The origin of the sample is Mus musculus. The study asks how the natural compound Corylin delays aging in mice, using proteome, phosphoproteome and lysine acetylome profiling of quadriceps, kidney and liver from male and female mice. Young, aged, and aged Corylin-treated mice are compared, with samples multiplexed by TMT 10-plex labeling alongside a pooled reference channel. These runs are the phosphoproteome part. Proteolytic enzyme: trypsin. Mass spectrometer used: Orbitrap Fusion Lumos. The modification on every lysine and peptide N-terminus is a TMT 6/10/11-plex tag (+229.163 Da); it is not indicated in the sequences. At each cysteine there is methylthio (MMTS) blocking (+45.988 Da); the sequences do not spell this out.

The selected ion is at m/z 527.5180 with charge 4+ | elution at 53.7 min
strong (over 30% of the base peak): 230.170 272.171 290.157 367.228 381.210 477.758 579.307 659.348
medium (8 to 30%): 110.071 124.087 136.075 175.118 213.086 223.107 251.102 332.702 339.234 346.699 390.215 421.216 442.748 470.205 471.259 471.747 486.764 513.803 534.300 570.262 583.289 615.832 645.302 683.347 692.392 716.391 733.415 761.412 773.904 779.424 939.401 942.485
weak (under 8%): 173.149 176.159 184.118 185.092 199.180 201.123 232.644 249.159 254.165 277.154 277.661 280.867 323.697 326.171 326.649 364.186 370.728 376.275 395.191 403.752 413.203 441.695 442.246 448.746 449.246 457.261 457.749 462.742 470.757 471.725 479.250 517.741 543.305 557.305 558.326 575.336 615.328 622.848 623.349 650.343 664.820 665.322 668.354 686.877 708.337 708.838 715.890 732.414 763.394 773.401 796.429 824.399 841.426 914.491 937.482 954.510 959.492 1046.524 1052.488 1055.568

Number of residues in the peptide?
Residue count: 16.

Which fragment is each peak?
b3++ 290.157 | y2+ 272.171 | b1+ 367.228 | b3+ 579.307 | y9-H3PO4++ 477.758 | b5-H2O++ 381.210 | cleaved tag 230.170 | y12-H3PO4++ 659.348 | b5++ 390.215 | imm. Y 136.075 | int. PD 213.086 | y10-H3PO4++ 534.300 | y8-H3PO4++ 421.216 | b5+ 779.424 | y11-H3PO4++ 615.832 | y1+ 175.118 | a1+ 339.234 | b5-H2O+ 761.412 | b4++ 346.699 | b6+ 942.485 | int. SY-CO 223.107 | y10++ 583.289 | int. SY 251.102 | y8++ 470.205 | imm. H 110.071 | b6++ 471.747 | y8+ 939.401 | b4+ 692.392 | b6-H2O++ 462.742 | int. YI-CO 249.159 | y8-H3PO4+ 841.426 | y13-H3PO4++ 715.890 | y9-H3PO4+ 954.510 | int. ISY 364.186 | b7+ 1055.568 | y12++ M+1 708.838 | y11++ M+1 665.322 | y11++ 664.820 | a6+ 914.491 | int. PDIS 413.203 | int. PD-CO 185.092 | y14-H3PO4++ 773.401 | y5-H3PO4++ 277.661 | y9-H2O++ 517.741 | int. IS 201.123 | y12++ 708.337 | b1++ 184.118 | y5++ 326.649 | y9+ 1052.488 | y7++ 441.695 | b2++ 232.644 | int. YI 277.154 | int. PDI 326.171

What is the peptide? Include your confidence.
{"HPDISYILGTEGRS[Phospho]PR": "firm, 99%"}